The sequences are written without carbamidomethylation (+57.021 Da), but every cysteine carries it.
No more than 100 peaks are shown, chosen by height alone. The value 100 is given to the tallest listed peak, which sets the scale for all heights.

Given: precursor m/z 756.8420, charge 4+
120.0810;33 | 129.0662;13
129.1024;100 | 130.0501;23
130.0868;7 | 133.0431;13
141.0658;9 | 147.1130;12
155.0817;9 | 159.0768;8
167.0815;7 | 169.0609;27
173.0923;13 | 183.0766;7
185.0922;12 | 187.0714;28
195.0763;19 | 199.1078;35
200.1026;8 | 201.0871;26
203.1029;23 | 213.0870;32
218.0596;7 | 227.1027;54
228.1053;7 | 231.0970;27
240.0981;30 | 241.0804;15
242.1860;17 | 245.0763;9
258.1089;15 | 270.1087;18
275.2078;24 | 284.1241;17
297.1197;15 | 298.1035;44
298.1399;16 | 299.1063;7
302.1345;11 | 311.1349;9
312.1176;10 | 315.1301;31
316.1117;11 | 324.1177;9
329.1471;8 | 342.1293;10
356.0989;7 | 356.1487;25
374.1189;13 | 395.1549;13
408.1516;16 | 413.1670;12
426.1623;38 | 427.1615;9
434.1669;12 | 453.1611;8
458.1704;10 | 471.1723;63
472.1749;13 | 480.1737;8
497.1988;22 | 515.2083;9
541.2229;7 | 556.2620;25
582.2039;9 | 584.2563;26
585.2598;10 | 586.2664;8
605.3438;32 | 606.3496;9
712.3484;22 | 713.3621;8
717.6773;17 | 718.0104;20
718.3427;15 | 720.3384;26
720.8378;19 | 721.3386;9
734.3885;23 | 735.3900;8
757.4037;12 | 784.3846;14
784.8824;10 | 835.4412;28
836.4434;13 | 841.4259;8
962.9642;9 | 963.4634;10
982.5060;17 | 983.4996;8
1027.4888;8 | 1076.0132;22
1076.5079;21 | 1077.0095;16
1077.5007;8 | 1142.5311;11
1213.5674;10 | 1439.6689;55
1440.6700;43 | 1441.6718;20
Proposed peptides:
  EGEQAETEPEEDLKPEACFTEGCIKK - 99%
Calculated mass: 3023.3376 Da | Observed mass: 3023.339 Da | Residues the ladder does not order: E1-G2, Q4-A5, E6-E8, E11-L13, P15-E16, G22-I24
What each peak is: 120.0810 (imm F), 129.1024 (y1-H2O), 130.0868 (y1-NH3), 133.0431 (imm C(cam)), 147.1130 (y1), 159.0768 (a2), 169.0609 (b2-H2O), 187.0714 (b2), 275.2078 (y2), 284.1241 (int(AET-H2O)), 297.1197 (int(GEQ-H2O)), 298.1035 (b3-H2O), 298.1399 (int(PEA)), 299.1063 (b3-H2O iso1), 302.1345 (int(AET)), 311.1349 (int(EQA-H2O)), 315.1301 (int(GEQ)), 316.1117 (b3), 329.1471 (int(EQA)), 356.1487 (int(EPE)), 374.1189 (int(EED)), 426.1623 (b4-H2O), 427.1615 (b4-H2O iso1), 458.1704 (int(PEAC)), 471.1723 (int(PEED)), 472.1749 (int(PEED) iso1), 497.1988 (b5-H2O), 515.2083 (b5), 584.2563 (int(PEEDL)), 585.2598 (int(PEEDL) iso1), 605.3438 (y5), 606.3496 (y5 iso1), 712.3484 (int(PEEDLK)), 717.6773 (y18+++), 718.0104 (y18+++ iso1), 718.3427 (y18+++ iso2), 720.3384 (y12++), 720.8378 (y12++ iso1), 721.3386 (y12++ iso2), 734.3885 (y6), 735.3900 (y6 iso1), 784.3846 (y13++), 784.8824 (y13++ iso1), 835.4412 (y7), 836.4434 (y7 iso1), 962.9642 (y16++), 963.4634 (y16++ iso1), 982.5060 (y8), 1027.4888 (y17++), 1076.0132 (y18++), 1076.5079 (y18++ iso1), 1077.0095 (y18++ iso2), 1142.5311 (y9), 1213.5674 (y10), 1439.6689 (y12), 1440.6700 (y12 iso1), 1441.6718 (y12 iso2)

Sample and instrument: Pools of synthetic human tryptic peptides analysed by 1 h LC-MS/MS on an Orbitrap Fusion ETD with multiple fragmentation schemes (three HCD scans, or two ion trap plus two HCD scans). Sample conditions: run type: standard. Which fragmentation method? HCD. The peptides are synthetic standards.